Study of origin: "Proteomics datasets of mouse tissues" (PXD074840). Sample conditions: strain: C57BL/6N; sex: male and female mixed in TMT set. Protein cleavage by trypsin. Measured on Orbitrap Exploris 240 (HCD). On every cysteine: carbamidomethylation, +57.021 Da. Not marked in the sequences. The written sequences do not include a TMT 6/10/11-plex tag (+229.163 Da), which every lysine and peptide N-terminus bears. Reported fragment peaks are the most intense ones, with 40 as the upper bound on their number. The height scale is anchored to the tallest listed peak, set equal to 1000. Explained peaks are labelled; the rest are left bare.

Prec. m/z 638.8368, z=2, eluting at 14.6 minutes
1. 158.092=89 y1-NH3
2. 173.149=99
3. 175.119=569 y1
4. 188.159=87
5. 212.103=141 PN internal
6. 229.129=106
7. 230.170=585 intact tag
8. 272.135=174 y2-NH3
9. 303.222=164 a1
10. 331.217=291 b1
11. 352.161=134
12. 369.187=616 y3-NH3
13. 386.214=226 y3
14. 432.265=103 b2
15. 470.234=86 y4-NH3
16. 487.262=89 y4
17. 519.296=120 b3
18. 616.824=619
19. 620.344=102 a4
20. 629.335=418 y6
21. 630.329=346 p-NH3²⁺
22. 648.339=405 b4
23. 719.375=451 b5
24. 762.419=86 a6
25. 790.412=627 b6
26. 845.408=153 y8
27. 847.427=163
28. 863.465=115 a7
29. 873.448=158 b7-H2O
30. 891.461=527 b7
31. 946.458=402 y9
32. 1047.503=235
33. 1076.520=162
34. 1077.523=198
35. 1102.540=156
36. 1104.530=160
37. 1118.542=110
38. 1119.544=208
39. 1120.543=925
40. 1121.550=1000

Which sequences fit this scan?
TTSEAATPNR - secure

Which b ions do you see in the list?
b1, b2, b3, b4, b5, b6 and b7.

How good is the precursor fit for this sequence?
m/z (calc) = 638.8384; error = -2.5 ppm.

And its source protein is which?
Myomesin 2 (Myom2, Q14BI5), residues 861 to 870.

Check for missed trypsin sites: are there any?
None present.